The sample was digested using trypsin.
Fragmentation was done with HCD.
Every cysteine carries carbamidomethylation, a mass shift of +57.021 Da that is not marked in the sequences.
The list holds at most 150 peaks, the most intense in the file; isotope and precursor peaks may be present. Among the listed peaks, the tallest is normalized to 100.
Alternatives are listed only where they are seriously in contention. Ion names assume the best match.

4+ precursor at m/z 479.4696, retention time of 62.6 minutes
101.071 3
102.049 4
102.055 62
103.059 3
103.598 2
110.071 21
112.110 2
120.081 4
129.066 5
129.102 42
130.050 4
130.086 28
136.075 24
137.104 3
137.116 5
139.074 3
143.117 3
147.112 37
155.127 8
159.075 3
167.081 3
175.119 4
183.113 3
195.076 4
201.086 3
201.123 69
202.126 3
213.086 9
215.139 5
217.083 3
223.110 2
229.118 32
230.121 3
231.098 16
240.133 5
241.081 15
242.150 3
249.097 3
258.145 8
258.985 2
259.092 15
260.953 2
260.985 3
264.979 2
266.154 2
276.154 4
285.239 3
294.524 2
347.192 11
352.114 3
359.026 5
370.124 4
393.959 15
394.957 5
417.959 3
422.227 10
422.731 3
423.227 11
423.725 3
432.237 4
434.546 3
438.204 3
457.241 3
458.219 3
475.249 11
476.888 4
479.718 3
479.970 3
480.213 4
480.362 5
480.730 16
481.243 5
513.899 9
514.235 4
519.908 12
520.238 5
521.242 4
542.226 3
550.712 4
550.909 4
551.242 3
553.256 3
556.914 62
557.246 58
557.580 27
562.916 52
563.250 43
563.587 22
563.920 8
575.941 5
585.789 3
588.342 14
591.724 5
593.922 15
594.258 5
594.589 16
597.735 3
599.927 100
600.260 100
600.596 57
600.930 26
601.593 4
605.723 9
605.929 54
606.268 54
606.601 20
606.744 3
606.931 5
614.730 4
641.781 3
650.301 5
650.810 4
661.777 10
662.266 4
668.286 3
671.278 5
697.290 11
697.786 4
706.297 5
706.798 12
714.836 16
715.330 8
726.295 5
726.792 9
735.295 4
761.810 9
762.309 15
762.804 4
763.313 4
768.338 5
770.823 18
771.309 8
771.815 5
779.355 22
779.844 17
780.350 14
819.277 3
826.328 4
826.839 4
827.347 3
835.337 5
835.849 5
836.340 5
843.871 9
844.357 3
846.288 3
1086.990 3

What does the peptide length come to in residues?
It has 15 residues.

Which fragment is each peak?
* 101.071 = imm Q
* 102.055 = imm E
* 103.059 = imm E M+1
* 110.071 = imm H
* 129.102 = y1-18
* 130.086 = y1-17
* 147.112 = y1
* 201.123 = a2
* 202.126 = a2 M+1
* 229.118 = b2
* 230.121 = b2 M+1
* 258.145 = y2-18
* 276.154 = y2
* 347.192 = y3
* 457.241 = y4-18
* 458.219 = y4-17
* 475.249 = y4
* 476.888 = y11^3+
* 519.908 = y12^3+
* 520.238 = y12^3+ M+1
* 562.916 = y13^3+
* 563.250 = y13^3+ M+1
* 563.587 = y13^3+ M+2
* 563.920 = y13^3+ M+3
* 585.789 = y9^2+
* 605.929 = y14^3+
* 606.268 = y14^3+ M+1
* 606.601 = y14^3+ M+2
* 606.931 = y14^3+ M+3
* 650.301 = y10^2+
* 714.836 = y11^2+
* 779.355 = y12^2+
* 843.871 = y13^2+

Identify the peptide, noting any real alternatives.
VEEEEERCQ(+0.98)HLQAEK
Match confidence: very high
Close rivals: none

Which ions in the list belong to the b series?
b2.

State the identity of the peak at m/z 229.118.
The ion b2 gives the peak at m/z 229.118; it corresponds to the first 2 residues (VE), charge 1+.

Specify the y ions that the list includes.
y1, y2, y3, y4, y9, y10, y11, y12, y13 and y14.